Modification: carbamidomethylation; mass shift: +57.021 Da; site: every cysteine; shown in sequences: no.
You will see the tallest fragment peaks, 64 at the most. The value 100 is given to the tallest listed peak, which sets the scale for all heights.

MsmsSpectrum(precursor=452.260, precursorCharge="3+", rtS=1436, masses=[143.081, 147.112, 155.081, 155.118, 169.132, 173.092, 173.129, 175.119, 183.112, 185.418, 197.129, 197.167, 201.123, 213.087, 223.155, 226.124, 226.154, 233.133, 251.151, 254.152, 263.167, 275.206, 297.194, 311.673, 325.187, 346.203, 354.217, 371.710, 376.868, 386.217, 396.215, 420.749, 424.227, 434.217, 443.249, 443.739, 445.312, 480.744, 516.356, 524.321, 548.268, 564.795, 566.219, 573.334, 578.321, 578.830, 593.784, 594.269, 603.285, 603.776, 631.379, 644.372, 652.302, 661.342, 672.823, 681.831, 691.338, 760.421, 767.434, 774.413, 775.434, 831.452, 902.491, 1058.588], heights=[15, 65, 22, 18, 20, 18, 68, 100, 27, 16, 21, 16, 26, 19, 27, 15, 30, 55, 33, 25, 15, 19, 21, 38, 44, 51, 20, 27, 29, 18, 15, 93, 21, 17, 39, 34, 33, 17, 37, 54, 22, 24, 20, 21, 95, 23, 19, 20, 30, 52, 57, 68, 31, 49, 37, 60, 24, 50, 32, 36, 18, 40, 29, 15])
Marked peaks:
147.112: y1
275.206: y2
445.312: y4
516.356: y5
631.379: y6
760.421: y7
831.452: y8
902.491: y9
1058.588: y11
578.321: y12 2+
297.194: b3
354.217: b4
524.321: b6
371.710: y7-H2O 2+
183.112: b2-NH3
254.152: b6-NH3 2+
325.187: int(APGV)
Best match: KAPGVAAEDAGLKK - very strong, 99%
Formula: C59H103N17O19
Calculated monoisotopic mass: 1353.7616 Da
Matched intensity: 31%
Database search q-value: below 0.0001
Residues whose order the peaks leave open: K1-A2, G11-L12

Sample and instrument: Biological source: Cricetulus griseus. The sample: strain: CHO-K1 (monoclonal antibody producing); material: cells; medium: SFM-II; treatment: 37 °C (no shift). For digestion, trypsin was used. Setup: Orbitrap Eclipse, HCD.